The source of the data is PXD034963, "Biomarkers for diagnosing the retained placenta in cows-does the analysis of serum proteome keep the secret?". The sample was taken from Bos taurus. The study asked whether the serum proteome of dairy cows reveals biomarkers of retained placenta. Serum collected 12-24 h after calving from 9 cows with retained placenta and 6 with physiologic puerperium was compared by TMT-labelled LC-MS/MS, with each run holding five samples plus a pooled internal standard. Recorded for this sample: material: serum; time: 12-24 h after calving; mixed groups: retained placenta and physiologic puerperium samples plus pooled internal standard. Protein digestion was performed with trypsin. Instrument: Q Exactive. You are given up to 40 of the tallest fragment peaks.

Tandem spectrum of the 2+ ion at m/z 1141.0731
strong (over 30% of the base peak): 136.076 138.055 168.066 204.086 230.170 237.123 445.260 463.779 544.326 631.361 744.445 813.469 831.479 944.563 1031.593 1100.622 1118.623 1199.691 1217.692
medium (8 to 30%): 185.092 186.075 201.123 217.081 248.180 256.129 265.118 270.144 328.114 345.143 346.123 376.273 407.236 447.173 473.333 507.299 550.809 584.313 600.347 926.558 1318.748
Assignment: [TMT6plex]-SQVSLSLSSVTTEDTATYY (99%)
Formula: C96[13C]4H158N21[15N]O38
Calculated monoisotopic mass: 2280.1212 Da
Mass error: +4.6 ppm
Share of listed intensity explained: 68%
Backbone bonds with an ion: 11 of 18
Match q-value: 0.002
Measured neutral mass: 2280.132 Da
Peak assignments: {"136.076": "immonium Y", "831.479": "b(6)", "230.170": "cleaved tag", "237.123": "int. TY-CO", "744.445": "b(5)", "1100.622": "b(9)-H2O", "544.326": "b(3)", "1031.593": "b(8)", "944.563": "b(7)", "1118.623": "b(9)", "1199.691": "b(10)-H2O", "631.361": "b(4)", "445.260": "b(2)", "813.469": "b(6)-H2O", "1217.692": "b(10)", "926.558": "b(7)-H2O", "1318.748": "b(11)", "345.143": "y(2)", "447.173": "int. TTED", "328.114": "int. TED-H2O", "217.081": "int. DT", "201.123": "int. SL", "346.123": "int. TED", "265.118": "int. TY"}